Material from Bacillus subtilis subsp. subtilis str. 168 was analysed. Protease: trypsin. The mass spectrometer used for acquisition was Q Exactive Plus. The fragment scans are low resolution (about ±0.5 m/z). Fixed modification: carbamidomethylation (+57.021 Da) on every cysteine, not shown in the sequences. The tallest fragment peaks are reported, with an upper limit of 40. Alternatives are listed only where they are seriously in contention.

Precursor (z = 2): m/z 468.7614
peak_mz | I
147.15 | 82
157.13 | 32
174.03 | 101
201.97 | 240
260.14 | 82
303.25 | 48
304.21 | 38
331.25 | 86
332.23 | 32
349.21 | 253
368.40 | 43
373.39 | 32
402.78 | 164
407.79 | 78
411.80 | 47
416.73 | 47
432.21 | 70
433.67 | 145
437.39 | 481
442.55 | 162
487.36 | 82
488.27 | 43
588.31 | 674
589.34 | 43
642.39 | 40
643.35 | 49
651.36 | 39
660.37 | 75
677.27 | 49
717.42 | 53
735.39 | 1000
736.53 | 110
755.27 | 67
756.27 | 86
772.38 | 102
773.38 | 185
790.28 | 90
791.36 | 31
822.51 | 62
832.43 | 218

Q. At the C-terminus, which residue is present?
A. Lysine, written K.

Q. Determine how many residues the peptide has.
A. Residues: 8.

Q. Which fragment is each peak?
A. 147.15 [y1]; 260.14 [y2]; 373.39 [y3]; 487.36 [y4]; 588.31 [y5]; 735.39 [y6]; 368.40 [y6^2+]; 822.51 [y7]; 411.80 [y7^2+]; 201.97 [b2]; 349.21 [b3]; 677.27 [b6]; 790.28 [b7]; 717.42 [y6-H2O]; 402.78 [y7-H2O^2+]; 331.25 [b3-H2O]; 432.21 [b4-H2O]; 660.37 [b6-NH3]; 772.38 [b7-H2O]; 773.38 [b7-NH3]; 174.03 [a2]; 589.34 [y5 13C]; 736.53 [y6 13C]; 791.36 [b7 13C]

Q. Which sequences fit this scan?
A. NSFTNLIK
Estimated confidence: 99%

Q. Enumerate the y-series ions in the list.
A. y1, y2, y3, y4, y5, y6 and y7.

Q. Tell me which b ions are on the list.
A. b2, b3, b6 and b7.

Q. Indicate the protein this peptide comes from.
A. DNA methyltransferase A (dnmA, O31504), residues 191 to 198.